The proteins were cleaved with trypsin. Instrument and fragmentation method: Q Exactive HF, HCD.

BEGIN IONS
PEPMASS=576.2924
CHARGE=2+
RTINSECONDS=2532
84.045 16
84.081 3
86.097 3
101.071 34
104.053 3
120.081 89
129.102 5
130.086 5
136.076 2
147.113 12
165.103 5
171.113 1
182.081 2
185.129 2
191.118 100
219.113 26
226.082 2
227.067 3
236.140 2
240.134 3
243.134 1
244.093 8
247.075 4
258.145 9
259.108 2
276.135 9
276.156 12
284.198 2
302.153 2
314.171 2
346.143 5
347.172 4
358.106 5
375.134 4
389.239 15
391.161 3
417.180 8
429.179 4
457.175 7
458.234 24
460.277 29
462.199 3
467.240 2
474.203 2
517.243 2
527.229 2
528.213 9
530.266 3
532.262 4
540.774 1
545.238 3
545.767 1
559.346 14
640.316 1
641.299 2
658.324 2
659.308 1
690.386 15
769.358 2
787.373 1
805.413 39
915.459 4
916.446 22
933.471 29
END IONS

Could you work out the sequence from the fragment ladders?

Precursor neutral mass is 1150.570 Da (m/z 576.2924, charge state 2+).

Stepping through the y ions from the C-terminus, beginning from water plus a proton (19.018):
y1 147.113: +128.095 = K
y2 276.156: +129.043 = E
y3 389.239: +113.083 = L/I
y4 460.277: +71.038 = A
y5 559.346: +99.069 = V
y6 690.386: +131.040 = M
y7 805.413: +115.027 = D
y8 933.471: +128.058 = Q
From the final y ion to the whole peptide (MH+): 218.11 = a gap that may be A + F (this step gives no order)

With a proton (1.007) as the starting point, the b ladder from the N-terminus reads:
b2 219.113: +218.106 = a gap that may be A + F (this step gives no order)
b3 347.172: +128.059 = Q
b4 462.199: +115.027 = D

From these steps alone: <218.106>QDMVALEK. Mass does not tell L from I, so L stands for either.

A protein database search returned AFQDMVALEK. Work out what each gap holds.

- AF: calculated 218.106, observed 218.106
Whole peptide: calculated 1150.569 Da, measured 1150.570.

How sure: 0.99
Peak identities: 191.118 = a2 | 120.081 = imm F | 805.413 = y7 | 101.071 = imm Q | 460.277 = y4 | 933.471 = y8 | 219.113 = b2 | 458.234 = y8-H2O²⁺ | 916.446 = y8-NH3 | 84.045 = imm E-H2O | 690.386 = y6 | 389.239 = y3 | 559.346 = y5 | 276.156 = y2 | 147.113 = y1 | 276.135 = int. FQ | 258.145 = y2-H2O | 244.093 = int. QD | 417.180 = int. DMVA | 346.143 = int. DMV | 129.102 = y1-H2O | 130.086 = y1-NH3 | 375.134 = int. QDM | 915.459 = y8-H2O | 347.172 = b3 | 247.075 = int. DM | 532.262 = y9-NH3²⁺ | 104.053 = imm M | 84.081 = imm K-NH3 | 391.161 = int. FQD | 462.199 = b4 | 86.097 = imm L/I | 302.153 = int. MVA | 185.129 = int. AL | 467.240 = y8²⁺ | 474.203 = int. QDMV | 314.171 = int. ALE | 284.198 = int. VAL | 171.113 = int. VA | 243.134 = int. LE | 540.774 = y9²⁺